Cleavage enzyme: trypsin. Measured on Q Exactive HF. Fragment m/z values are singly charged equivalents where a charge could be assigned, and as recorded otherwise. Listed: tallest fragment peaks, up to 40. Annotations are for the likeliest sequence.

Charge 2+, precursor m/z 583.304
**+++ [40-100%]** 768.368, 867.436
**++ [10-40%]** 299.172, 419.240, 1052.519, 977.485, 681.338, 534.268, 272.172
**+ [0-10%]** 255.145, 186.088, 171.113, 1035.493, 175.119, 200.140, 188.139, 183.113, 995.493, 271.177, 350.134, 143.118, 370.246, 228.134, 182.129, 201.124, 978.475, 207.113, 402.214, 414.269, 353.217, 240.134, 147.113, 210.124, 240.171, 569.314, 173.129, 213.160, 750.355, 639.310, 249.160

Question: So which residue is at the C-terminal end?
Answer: R (arginine).

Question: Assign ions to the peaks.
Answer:
* 768.368 = y6
* 867.436 = y7
* 299.172 = b3
* 419.240 = y3
* 1052.519 = y9
* 977.485 = y8-H2O
* 681.338 = y5
* 534.268 = y4
* 272.172 = y2
* 255.145 = y2-NH3
* 186.088 = int GQ
* 171.113 = b2
* 1035.493 = y9-NH3
* 175.119 = y1
* 200.140 = int QV-CO
* 995.493 = y8
* 271.177 = a3
* 350.134 = int SFD
* 143.118 = a2
* 228.134 = int QV
* 978.475 = y8-NH3
* 402.214 = y3-NH3
* 750.355 = y6-H2O

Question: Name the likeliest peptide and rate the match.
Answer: LGQVSFDFPR 99%

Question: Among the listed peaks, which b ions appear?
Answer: b2 and b3.